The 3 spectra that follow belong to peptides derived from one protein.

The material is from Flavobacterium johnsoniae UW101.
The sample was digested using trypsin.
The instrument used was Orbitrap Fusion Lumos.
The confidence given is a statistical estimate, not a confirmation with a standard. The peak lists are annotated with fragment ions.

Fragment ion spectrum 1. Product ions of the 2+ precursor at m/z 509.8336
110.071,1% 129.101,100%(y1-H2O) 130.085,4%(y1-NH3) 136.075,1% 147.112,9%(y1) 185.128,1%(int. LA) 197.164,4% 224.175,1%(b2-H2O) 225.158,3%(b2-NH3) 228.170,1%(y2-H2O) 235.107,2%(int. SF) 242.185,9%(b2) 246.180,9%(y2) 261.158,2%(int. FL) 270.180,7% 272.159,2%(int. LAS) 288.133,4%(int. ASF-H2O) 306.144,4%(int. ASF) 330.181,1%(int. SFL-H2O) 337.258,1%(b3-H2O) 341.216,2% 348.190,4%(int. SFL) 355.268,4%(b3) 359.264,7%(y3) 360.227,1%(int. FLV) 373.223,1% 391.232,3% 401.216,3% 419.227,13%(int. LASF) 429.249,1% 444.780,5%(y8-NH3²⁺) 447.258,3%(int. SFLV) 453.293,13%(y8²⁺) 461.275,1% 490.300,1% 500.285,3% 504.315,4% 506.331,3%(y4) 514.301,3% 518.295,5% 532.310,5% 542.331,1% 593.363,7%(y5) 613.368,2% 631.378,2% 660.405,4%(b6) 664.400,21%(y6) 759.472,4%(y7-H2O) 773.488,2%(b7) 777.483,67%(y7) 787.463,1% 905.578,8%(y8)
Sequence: IKLASFLVK
Confidence: 99%
Alternatives: none

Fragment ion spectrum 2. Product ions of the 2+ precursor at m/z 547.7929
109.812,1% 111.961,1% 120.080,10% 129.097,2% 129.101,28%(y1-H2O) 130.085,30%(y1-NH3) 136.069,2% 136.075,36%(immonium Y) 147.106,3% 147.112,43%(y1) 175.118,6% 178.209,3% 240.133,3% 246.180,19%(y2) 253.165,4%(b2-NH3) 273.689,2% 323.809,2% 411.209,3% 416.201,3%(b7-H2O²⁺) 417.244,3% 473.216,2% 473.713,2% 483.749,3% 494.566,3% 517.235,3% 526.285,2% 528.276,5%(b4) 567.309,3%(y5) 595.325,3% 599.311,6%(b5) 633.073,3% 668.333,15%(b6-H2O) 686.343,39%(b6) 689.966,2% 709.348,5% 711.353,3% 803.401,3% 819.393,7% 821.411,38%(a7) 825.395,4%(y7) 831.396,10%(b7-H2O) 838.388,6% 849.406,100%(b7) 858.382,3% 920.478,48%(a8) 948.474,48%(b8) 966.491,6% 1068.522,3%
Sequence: LREEASYVK
Confidence: 99%
Alternatives: none

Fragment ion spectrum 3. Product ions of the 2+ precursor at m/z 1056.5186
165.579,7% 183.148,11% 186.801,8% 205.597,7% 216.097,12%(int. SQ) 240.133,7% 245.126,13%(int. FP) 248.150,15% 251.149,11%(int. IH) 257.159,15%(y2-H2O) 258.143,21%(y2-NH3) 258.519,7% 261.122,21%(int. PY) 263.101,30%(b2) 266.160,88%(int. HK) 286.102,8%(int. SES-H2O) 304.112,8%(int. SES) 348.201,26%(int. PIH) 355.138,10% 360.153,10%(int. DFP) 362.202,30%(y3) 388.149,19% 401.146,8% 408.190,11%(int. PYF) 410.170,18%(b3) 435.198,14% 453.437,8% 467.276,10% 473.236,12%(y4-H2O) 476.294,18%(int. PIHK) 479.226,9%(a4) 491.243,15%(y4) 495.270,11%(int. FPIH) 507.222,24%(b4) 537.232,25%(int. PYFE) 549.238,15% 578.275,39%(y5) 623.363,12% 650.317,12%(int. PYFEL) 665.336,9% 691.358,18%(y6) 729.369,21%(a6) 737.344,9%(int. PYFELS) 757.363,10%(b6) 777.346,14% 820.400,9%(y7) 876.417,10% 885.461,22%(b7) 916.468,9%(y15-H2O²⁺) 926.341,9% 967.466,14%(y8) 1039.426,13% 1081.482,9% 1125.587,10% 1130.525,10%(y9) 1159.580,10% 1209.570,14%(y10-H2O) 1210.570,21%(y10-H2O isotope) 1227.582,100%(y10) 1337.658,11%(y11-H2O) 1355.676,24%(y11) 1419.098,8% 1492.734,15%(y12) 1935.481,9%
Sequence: FDFPIHKPYFELSESQK
Confidence: 99%
Alternatives: none

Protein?
UvrABC system protein A (Fjoh_2429, A5FH69).

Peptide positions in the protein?
FDFPIHKPYFELSESQK (339-355), LREEASYVK (405-413), IKLASFLVK (828-836).

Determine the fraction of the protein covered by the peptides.
The covered part amounts to 35 of 931 residues (4%).